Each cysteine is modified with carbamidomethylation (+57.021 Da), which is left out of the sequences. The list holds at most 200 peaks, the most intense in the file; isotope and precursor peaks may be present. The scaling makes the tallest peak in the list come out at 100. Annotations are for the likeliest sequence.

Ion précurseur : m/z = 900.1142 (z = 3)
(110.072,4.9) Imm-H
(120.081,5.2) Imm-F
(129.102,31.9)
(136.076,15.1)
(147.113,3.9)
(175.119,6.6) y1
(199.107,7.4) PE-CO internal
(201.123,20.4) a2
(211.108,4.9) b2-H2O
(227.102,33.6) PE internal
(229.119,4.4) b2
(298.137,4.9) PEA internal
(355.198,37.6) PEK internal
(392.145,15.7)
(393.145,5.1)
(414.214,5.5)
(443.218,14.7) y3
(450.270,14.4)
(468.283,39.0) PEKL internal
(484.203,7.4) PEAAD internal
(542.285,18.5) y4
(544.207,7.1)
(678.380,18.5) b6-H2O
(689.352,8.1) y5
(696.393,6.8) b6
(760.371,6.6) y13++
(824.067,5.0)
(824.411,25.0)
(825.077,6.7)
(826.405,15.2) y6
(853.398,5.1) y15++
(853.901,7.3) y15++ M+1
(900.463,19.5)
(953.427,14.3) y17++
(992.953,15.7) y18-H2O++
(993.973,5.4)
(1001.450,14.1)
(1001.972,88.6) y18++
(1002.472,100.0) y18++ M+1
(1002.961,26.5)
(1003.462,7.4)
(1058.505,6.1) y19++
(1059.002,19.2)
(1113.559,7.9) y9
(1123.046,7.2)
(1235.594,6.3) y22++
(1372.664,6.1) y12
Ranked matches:
- EVPEKLPEAADFGTTSSLHFVHMR [confident]
Elemental formula: C120H184N32O37S | Monoisotopic mass: 2697.3221 Da | Precursor mass error: -0.5 ppm | Backbone bonds with an ion: 13 of 23 | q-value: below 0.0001 | From protein: G-rich sequence factor 1 (GRSF1, Q12849) | Location: 383-406 | Taxon: Homo sapiens

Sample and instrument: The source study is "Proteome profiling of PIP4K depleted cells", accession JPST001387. The origin of the sample is Homo sapiens. Experimental condition: strain: U2OS; material: cells. Digest: trypsin. The peptides were measured on Q Exactive.